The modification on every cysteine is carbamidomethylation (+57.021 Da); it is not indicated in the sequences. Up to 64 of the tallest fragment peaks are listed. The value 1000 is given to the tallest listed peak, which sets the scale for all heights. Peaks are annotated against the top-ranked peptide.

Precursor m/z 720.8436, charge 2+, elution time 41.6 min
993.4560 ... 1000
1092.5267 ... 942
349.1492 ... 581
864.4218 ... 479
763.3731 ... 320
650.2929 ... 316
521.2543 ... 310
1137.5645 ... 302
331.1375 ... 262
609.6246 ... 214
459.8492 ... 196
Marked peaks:
- y8, 993.46
- y9, 1092.53
- b3, 349.15
- y7, 864.42
- y6, 763.37
- y5, 650.29
- y4, 521.25
- b3-H2O, 331.14
Putative peptide: NSFVETLEGW[Dioxidation]AR 85%; alternatively something unlisted 15%
Mass error: +3.1 ppm | Intensity explained: 86% | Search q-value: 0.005 | Observed mass: 1439.673 Da | Order taken from the database: N1-F3, G9-R12

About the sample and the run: Sampled organism(s): Arabidopsis thaliana. The sample: material: rosette leaf, StrepTactin affinity eluate. Proteolytic enzyme: trypsin. The data come from Q Exactive.